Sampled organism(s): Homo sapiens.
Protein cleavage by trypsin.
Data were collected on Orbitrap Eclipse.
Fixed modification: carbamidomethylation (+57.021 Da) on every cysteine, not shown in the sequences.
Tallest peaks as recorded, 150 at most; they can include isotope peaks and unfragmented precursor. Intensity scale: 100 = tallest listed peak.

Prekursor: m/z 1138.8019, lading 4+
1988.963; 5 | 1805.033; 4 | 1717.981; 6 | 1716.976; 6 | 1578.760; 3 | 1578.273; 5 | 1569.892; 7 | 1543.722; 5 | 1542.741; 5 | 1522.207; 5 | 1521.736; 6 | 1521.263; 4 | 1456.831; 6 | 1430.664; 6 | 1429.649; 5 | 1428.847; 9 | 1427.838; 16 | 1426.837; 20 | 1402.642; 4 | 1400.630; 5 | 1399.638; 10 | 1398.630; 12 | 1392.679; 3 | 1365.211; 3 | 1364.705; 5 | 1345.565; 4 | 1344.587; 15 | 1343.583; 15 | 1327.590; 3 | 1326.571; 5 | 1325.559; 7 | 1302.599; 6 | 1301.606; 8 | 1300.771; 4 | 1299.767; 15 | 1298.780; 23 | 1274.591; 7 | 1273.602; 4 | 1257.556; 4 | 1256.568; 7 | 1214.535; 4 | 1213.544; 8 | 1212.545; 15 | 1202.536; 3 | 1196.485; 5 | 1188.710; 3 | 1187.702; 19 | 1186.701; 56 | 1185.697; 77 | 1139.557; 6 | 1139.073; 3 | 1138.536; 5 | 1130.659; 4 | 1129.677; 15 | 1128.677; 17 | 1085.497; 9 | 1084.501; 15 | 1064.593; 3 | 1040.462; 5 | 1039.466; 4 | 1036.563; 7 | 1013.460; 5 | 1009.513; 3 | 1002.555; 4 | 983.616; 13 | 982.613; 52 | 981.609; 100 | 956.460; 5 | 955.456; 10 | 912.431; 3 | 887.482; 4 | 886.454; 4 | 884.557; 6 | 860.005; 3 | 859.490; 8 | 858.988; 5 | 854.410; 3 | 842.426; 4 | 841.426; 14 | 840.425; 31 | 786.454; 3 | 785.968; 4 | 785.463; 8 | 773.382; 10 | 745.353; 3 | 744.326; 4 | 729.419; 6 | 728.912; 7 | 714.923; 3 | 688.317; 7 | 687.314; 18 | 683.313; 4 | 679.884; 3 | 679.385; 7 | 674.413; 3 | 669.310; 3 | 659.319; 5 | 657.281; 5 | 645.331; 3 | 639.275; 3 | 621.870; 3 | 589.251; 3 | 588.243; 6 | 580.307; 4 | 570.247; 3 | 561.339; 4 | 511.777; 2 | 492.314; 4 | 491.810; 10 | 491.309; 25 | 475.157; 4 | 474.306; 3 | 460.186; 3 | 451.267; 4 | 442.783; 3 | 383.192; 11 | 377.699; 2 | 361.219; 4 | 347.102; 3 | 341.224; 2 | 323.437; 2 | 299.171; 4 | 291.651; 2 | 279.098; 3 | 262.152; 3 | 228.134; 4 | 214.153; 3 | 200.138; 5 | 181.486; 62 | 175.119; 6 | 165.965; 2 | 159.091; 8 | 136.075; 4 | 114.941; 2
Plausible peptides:
#1 NLKPHIQGIIQDVIFPLMCYTDADEELWQEDPYEYIR [highly likely]
Formula: C207H307N49O63S2
Theoretical neutral mass: 4551.1767 Da
Error: +0.4 ppm
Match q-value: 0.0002
Protein match: Importin-7 (IPO7, O95373)
Observed mass: 4551.178 Da
Interpreted peaks: imm(Y) 136.075; imm(W) 159.091; y1 175.119; a2 200.138; b2 228.134; int. IQG 299.171; y3 451.267; y4 580.307; b11 2+ 621.870; b12 2+ 679.385; b12 2+ M+1 679.884; b13 2+ 728.912; b13 2+ M+1 729.419; b14 2+ 785.463; b14 2+ M+1 785.968; y6 840.425; y6 M+1 841.426; y6 M+2 842.426; b15 2+ 858.988; b15 2+ M+1 859.490; y7 955.456; y7 M+1 956.460; y8 1084.501; y8 M+1 1085.497; y9 1212.545; y9 M+1 1213.544; y10 1398.630; y10 M+1 1399.638; y10 M+2 1400.630; b13 1456.831; b26 2+ 1521.263; b14 1569.892; b15 1716.976; b15 M+1 1717.981
Likely also present: LCADGAVGPATNESPGIDYVQIGFPPLLSIVSR/3 at m/z 1138.58, with y2 262.152; y3 361.219; b4 460.186; y4 474.306; y5 561.339; b6 588.243; b7 687.314; y8 884.557; b10 912.431; y9 981.609; y10 1128.677; y11 1185.697; y12 1298.780; b14 1343.583; y13 1426.837